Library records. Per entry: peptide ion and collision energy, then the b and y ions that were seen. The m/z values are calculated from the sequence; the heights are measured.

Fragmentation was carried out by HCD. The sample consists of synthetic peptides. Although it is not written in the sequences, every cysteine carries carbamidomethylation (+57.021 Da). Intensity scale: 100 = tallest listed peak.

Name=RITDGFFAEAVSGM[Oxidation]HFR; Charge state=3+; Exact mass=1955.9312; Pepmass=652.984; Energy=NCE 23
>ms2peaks
375.671[25.0] <y6++>
454.735[50.0] <b8++>
519.256[75.0] <b9++>
554.775[75.0] <b10++>
663.303[50.0] <y5>
690.357[50.0] <b6>
750.335[100.0] <y6>
837.425[50.0] <b7>
849.404[50.0] <y7>
908.462[25.0] <b8>
920.441[25.0] <y8>
1037.505[25.0] <b9>
1108.542[50.0] <b10>
END

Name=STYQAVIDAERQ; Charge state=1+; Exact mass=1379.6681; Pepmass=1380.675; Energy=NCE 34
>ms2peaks
147.076[3.0] <y1>
189.087[2.0] <b2>
303.178[20.0] <y2>
432.220[3.0] <y3>
480.209[9.0] <b4>
503.257[100.0] <y4>
551.246[24.0] <b5>
618.284[7.0] <y5>
650.314[11.0] <b6>
731.368[4.0] <y6>
763.398[2.0] <b7>
830.437[2.0] <y7>
901.474[5.0] <y8>
1029.532[3.0] <y9>
1192.596[3.0] <y10>
1234.606[15.0] <b11>
END

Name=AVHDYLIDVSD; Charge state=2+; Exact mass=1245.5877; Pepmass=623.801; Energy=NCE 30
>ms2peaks
134.045[15.0] <y1>
171.113[8.0] <b2>
221.077[100.0] <y2>
308.172[9.0] <b3>
320.145[5.0] <y3>
350.177[2.0] <b6++>
406.719[2.0] <b7++>
423.199[14.0] <b4>
435.172[2.0] <y4>
464.232[16.0] <b8++>
557.282[4.0] <b10++>
586.262[25.0] <b5>
699.346[55.0] <b6>
812.430[21.0] <b7>
927.457[83.0] <b8>
1026.526[15.0] <b9>
END

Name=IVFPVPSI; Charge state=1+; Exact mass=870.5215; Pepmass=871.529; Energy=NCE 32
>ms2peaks
213.160[20.0] <b2>
219.134[5.0] <y2>
316.187[100.0] <y3>
360.228[10.0] <b3>
415.255[3.0] <y4>
457.281[16.0] <b4>
512.308[11.0] <y5>
556.349[4.0] <b5>
659.376[9.0] <y6>
END

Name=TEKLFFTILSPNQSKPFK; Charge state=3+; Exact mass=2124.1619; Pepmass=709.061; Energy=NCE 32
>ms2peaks
147.113[48.9] <y1>
231.098[14.9] <b2>
294.181[12.8] <y2>
359.193[8.5] <b3>
391.234[42.6] <y3>
424.735[4.3] <y7++>
434.234[6.4] <b7++>
472.277[29.8] <b4>
473.261[76.6] <y8++>
516.777[25.5] <y9++>
519.329[8.5] <y4>
573.319[12.8] <y10++>
606.361[17.0] <y5>
619.345[19.2] <b5>
734.420[14.9] <y6>
766.413[19.2] <b6>
827.454[6.4] <y14++>
848.462[23.4] <y7>
867.461[40.4] <b7>
883.996[6.4] <y15++>
945.515[100.0] <y8>
948.043[6.4] <y16++>
980.545[36.2] <b8>
1032.547[70.2] <y9>
1145.631[34.0] <y10>
1258.715[8.5] <y11>
END

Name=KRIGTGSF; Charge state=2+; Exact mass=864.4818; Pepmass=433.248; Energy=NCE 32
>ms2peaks
166.086[100.0] <y1>
253.118[28.0] <y2>
285.203[9.0] <b2>
307.193[6.0] <b6++>
350.709[10.0] <b7++>
455.309[7.0] <b4>
556.357[6.0] <b5>
613.378[28.0] <b6>
700.410[23.0] <b7>
737.394[18.0] <y7>
END

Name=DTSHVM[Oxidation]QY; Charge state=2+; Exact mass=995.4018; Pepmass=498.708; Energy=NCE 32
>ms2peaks
182.081[85.0] <y1>
217.082[32.0] <b2>
310.140[11.0] <y2>
344.142[15.0] <b6++>
441.173[58.0] <b4>
457.175[5.0] <y3>
540.241[95.0] <b5>
687.277[100.0] <b6>
780.334[12.0] <y6>
815.335[29.0] <b7>
END

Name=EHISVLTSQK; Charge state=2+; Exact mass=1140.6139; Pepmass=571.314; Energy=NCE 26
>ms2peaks
147.113[27.3] <y1>
267.109[81.8] <b2>
380.193[50.0] <b3>
463.251[18.2] <y4>
506.793[27.3] <y9++>
576.335[31.8] <y5>
675.404[13.6] <y6>
762.436[100.0] <y7>
875.520[81.8] <y8>
END

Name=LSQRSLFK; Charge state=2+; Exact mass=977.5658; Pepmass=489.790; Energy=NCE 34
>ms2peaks
147.113[100.0] <y1>
201.123[14.0] <b2>
243.145[2.0] <b4++>
286.661[4.0] <b5++>
294.181[37.0] <y2>
343.203[2.0] <b6++>
389.732[5.0] <y6++>
407.265[2.0] <y3>
433.248[37.0] <y7++>
485.283[14.0] <b4>
494.297[4.0] <y4>
572.315[41.0] <b5>
650.398[12.0] <y5>
685.399[73.0] <b6>
778.457[26.0] <y6>
832.468[50.0] <b7>
865.489[69.0] <y7>
END

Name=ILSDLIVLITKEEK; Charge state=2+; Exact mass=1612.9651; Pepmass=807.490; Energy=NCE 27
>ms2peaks
147.113[7.1] <y1>
227.175[42.8] <b2>
276.155[21.4] <y2>
314.207[7.1] <b3>
405.198[7.1] <y3>
429.234[50.0] <b4>
533.293[14.3] <y4>
542.318[50.0] <b5>
593.376[7.1] <y10++>
634.341[28.6] <y5>
655.403[21.4] <b6>
694.406[64.3] <y12++>
747.425[42.8] <y6>
750.948[35.7] <y13++>
754.471[21.4] <b7>
860.509[57.1] <y7>
867.555[21.4] <b8>
959.577[100.0] <y8>
1072.661[64.3] <y9>
1185.745[14.3] <y10>
1300.772[14.3] <y11>
1338.824[14.3] <b12>
1387.804[64.3] <y12>
1467.867[7.1] <b13>
END